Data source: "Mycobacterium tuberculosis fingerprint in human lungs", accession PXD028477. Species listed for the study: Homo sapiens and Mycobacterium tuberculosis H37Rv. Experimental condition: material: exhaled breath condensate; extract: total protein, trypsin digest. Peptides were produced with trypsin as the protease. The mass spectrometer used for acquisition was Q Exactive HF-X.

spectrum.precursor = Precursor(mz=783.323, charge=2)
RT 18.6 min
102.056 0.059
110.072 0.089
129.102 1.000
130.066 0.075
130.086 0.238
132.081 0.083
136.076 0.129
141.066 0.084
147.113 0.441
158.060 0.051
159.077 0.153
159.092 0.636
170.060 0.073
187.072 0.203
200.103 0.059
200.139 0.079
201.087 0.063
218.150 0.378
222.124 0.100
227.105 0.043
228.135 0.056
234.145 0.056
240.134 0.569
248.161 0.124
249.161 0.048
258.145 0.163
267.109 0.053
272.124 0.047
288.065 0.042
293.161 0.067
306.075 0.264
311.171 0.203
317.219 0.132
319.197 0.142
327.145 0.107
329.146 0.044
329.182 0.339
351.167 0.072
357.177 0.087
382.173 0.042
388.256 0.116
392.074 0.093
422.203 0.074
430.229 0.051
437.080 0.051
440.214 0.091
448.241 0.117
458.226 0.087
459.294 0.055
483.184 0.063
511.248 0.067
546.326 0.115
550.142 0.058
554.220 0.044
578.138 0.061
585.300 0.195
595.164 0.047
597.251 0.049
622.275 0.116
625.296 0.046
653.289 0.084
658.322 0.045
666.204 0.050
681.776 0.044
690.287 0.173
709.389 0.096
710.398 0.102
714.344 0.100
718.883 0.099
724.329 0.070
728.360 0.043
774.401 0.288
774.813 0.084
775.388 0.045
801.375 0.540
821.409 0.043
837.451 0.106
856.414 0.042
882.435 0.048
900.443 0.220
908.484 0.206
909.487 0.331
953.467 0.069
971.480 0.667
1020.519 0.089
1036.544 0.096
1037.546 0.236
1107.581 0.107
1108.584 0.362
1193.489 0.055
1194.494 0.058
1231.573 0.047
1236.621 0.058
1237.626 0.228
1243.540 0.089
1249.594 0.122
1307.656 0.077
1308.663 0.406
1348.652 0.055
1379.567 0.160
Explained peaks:
102.06,immonium E
110.07,immonium H
129.10,y1-H2O
130.09,y1-NH3
147.11,y1
159.09,immonium W
240.13,internal AVS-H2O
248.16,y2
258.15,internal AVS
319.20,y3
430.23,y4-H2O
448.24,y4
483.18,internal SEHE
585.30,y5
595.16,b2
666.20,b3
681.78,y10-NH3(2+)
690.29,y10(2+)
714.34,y6
774.81,p-NH3(2+)
801.38,y7
882.44,y8-H2O
900.44,y8
953.47,y9-H2O
971.48,y9
1379.57,y10
Proposed peptides:
1. WC(gsh)AVSEHEATK, 90%
PTMs: glutathionylation on C2 | Calculated mass: 1564.6286 Da | Source protein: Serotransferrin (TF, P02787) | Organism: Homo sapiens